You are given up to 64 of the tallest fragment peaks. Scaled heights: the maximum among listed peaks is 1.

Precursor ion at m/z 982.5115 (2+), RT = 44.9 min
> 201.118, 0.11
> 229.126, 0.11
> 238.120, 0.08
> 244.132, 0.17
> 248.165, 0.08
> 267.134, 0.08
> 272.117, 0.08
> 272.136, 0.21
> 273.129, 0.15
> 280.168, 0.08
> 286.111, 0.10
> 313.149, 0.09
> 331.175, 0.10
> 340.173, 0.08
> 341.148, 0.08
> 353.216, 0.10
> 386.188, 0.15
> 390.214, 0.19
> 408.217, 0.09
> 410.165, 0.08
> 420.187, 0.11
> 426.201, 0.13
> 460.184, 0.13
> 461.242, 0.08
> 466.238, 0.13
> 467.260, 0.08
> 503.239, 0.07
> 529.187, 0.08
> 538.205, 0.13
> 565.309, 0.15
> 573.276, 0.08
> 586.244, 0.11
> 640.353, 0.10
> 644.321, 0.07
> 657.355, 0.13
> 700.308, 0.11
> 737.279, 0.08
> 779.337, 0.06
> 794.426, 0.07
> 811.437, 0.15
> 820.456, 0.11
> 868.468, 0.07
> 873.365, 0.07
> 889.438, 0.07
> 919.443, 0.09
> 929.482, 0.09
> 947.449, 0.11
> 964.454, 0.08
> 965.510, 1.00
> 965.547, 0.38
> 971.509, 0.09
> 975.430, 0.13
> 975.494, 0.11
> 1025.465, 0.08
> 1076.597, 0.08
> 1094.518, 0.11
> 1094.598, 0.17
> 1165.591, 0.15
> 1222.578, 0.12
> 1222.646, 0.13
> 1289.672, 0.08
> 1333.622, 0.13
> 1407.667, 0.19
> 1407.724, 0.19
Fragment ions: b3 at 244.132, y4 at 390.214, y7-17 at 640.353, y7 at 657.355, y9-17 at 794.426, y9 at 811.437, y10 at 868.468, y11 at 965.510, y13 at 1165.591, b15-18 at 1289.672, y16 at 1407.724
Interpretation: SVGISLGQGAEPGPGPGLGASR (highly likely, 90%)
PTMs: none; Elemental formula: C83H138N26O29; Error: -2.0 ppm; Share of listed intensity explained: 28%; Bonds covered: 8 of 21; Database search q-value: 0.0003; From protein: Zinc finger MYND domain-containing protein 15 (Zmynd15, Q8C0R7)

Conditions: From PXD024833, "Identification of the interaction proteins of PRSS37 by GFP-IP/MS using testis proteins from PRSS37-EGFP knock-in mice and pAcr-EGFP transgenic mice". The specimen is from Mus musculus. Recorded for this sample: material: testis; genotype: PRSS37-EGFP knock-in heterozygous; extract: anti-GFP immunoprecipitation. Proteolytic enzyme: trypsin. Acquired on TripleTOF 5600.